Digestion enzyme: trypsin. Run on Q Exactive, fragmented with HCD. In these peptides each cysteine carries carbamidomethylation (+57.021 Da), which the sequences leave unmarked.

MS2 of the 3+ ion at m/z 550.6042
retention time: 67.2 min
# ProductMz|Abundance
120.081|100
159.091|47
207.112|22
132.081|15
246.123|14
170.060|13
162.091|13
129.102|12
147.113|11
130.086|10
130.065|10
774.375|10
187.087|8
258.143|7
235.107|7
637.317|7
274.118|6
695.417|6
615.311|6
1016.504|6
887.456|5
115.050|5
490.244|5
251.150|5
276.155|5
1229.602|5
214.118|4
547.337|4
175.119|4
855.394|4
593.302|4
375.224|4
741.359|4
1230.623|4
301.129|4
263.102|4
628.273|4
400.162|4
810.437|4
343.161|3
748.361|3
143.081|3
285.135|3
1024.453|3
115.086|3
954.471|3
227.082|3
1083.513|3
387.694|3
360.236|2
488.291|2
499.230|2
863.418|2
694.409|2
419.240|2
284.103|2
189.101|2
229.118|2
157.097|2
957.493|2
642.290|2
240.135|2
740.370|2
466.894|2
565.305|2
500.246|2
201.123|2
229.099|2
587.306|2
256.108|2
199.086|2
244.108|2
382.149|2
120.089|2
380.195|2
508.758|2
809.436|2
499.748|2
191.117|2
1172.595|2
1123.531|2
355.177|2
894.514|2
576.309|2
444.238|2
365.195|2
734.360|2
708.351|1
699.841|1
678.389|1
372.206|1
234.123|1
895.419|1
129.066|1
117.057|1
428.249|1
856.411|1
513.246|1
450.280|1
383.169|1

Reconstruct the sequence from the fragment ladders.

The precursor m/z of 550.6042 at charge 3+ translates to a neutral mass of 1648.791 Da.

y ions read from the C-terminal end; the starting point is water plus a proton (19.018):
y1 147.113: +128.095 = K
y2 276.155: +129.042 = E
y3 375.224: +99.069 = V
y4 490.244: +115.020 = D
y5 637.317: +147.073 = F
y6 774.375: +137.058 = H
y7 887.456: +113.081 = L/I
y8 1016.504: +129.048 = E
y? 1172.595: +156.091 = a gap that could be R, or G + V
y? 1229.602: +57.007 = G
Step from the final y ion to the whole peptide (MH+): 420.20 = an unassigned stretch

That gives [gap 420.20]G[gap 156.091]ELHFDVEK; these steps do not settle the rest. Any L could be I.

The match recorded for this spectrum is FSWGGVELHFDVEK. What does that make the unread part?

FSW weighs 420.180, for the gap of 420.20.
GV weighs 156.090, for the gap of 156.091.
Total: 1648.789 Da calculated, 1648.791 Da from the precursor.

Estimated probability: 0.99
Explained peaks:
115.05,int. GG
120.08,imm(F)
129.10,y(1)-18
130.09,y(1)-17
147.11,y(1)
157.10,int. GV
159.09,imm(W)
201.12,int. VE-28
207.11,a(2)
214.12,int. GGV
229.12,int. VE
235.11,b(2)
244.11,int. WG
246.12,int. SW-28
256.11,int. SW-18
258.14,y(2)-18
263.10,int. FD
274.12,int. SW
276.16,y(2)
285.14,int. HF
301.13,int. WGG
343.16,int. GGVE
375.22,y(3)
380.20,int. ELH
387.69,y(6)^2
400.16,int. HFD
444.24,y(7)^2
490.24,y(4)
499.23,int. HFDV
499.75,y(8)-18^2
500.25,y(8)-17^2
508.76,y(8)^2
513.25,int. LHFD
615.31,y(11)^2
637.32,y(5)
699.84,y(12)-17^2
708.35,y(12)^2
774.38,y(6)
887.46,y(7)
1016.50,y(8)
1172.60,y(10)
1229.60,y(11)
Probably co-isolated: LHNIEQQLLSMFGDTDGKR (4+, m/z 551.28): y(1) 175.12, b(2) 251.15, y(3) 360.24, b(3) 365.20, y(5) 576.31, y(7) 748.36